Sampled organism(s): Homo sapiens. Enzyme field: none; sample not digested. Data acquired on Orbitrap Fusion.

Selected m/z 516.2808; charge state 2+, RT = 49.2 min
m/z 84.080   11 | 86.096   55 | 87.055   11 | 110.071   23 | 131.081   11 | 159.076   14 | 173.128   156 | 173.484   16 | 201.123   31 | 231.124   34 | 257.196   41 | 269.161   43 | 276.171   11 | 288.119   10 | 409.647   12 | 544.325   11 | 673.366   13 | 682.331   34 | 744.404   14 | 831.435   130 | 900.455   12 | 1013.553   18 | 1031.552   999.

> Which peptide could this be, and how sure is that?
SLSAEFKHL (0.99)

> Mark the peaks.
84.080: K-NH3 immonium, 86.096: L/I immonium, 110.071: H immonium, 173.128: a2, 201.123: b2, 269.161: y2, 288.119: int(SAE), 544.325: y4, 673.366: y5, 744.404: y6, 831.435: y7, 900.455: b8, 1031.552: prec

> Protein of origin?
Signal transducer and activator of transcription 3 (STAT3, P40763), residues 403 to 411.

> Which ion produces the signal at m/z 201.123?
Ion b2 is the peak at m/z 201.123: the first 2 residues (SL), charge 1+.

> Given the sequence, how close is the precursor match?
The theoretical value, m/z 516.2796, yields a relative error of +2.2 ppm.